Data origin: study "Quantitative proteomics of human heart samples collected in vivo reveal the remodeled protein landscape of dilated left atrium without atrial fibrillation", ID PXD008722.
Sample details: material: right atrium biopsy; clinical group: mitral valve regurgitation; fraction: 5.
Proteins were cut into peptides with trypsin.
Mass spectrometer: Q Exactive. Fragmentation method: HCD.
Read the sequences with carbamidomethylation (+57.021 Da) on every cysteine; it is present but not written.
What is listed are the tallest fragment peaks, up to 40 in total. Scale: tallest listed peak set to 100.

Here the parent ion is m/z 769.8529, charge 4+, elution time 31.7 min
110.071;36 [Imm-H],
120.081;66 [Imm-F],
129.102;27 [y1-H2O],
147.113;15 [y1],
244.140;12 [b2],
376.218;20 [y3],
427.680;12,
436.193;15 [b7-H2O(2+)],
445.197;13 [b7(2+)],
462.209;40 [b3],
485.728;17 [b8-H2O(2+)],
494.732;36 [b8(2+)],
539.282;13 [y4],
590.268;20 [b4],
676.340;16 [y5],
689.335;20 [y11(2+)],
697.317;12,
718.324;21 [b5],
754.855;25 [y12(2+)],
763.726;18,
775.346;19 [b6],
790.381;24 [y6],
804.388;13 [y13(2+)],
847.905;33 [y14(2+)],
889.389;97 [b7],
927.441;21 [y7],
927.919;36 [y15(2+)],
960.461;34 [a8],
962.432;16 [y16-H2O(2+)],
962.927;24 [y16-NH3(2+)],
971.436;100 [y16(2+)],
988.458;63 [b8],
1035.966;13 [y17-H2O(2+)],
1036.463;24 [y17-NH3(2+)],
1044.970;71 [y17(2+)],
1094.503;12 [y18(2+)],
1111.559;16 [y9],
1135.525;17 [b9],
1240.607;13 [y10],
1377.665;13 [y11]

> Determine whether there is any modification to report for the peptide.
Yes. What should be reported: dioxidation on W3.

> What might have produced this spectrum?
SRW[+31.9898]QQGNVFSCSVMHEALHNHYTQK
P(correct): 0.90

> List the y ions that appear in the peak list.
y1, y3, y4, y5, y6, y7, y9, y10, y11, y12, y13, y14, y15, y16, y17 and y18.

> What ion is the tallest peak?
m/z: 971.436 | Ion: y16(2+) | Description: the last 16 residues (SCSVMHEALHNHYTQK), charge 2+